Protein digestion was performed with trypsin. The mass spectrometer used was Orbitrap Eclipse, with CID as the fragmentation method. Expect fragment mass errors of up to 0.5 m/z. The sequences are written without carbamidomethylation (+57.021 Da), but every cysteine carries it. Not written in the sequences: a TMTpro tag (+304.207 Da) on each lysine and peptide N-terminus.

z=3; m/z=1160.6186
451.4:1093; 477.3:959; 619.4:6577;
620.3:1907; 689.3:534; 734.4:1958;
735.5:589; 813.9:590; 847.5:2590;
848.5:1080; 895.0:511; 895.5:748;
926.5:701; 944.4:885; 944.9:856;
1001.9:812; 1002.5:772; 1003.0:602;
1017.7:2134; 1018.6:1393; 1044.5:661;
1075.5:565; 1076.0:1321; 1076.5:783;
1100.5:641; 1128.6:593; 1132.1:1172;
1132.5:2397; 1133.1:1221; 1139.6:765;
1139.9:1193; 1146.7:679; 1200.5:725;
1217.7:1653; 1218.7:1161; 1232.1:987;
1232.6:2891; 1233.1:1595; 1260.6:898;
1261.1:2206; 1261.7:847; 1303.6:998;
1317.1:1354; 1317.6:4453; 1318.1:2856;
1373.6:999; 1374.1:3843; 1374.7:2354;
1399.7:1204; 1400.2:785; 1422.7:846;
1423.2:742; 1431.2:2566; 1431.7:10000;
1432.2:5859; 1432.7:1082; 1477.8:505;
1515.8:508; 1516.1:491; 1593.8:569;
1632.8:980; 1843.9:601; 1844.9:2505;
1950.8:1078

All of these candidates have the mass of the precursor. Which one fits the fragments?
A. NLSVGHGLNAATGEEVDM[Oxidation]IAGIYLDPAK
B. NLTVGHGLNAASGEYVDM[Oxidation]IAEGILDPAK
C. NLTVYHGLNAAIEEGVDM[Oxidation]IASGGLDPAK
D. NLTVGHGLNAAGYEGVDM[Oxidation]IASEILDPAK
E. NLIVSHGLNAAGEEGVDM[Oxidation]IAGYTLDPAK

B, namely NLTVGHGLNAASGEYVDM[Oxidation]IAEGILDPAK. Looking at matched b and y ions, we get 9 for A, 22 for B, 15 for C, 12 for D and 9 for E.

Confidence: very high
Fragment assignments:
m/z 451.4: y1+
m/z 619.4: y3+
m/z 734.4: y4+
m/z 847.5: y5+
m/z 1017.7: y7+
m/z 1146.7: y8+
m/z 1217.7: y9+
m/z 1477.8: y11+
m/z 1100.5: y18++
m/z 1374.7: y24++
m/z 926.5: b6+
m/z 895.0: b15++
m/z 944.9: b16++
m/z 1001.9: b17++
m/z 1076.0: b18++
m/z 1132.5: b19++
m/z 1232.6: b21++
m/z 1261.1: b22++
m/z 1317.6: b23++
m/z 1374.1: b24++
m/z 1431.7: b25++
m/z 1515.8: b27++
m/z 1128.6: y8-H2O+
m/z 620.3: y3+ M+1
m/z 735.5: y4+ M+1
m/z 848.5: y5+ M+1
m/z 1018.6: y7+ M+1
m/z 1218.7: y9+ M+1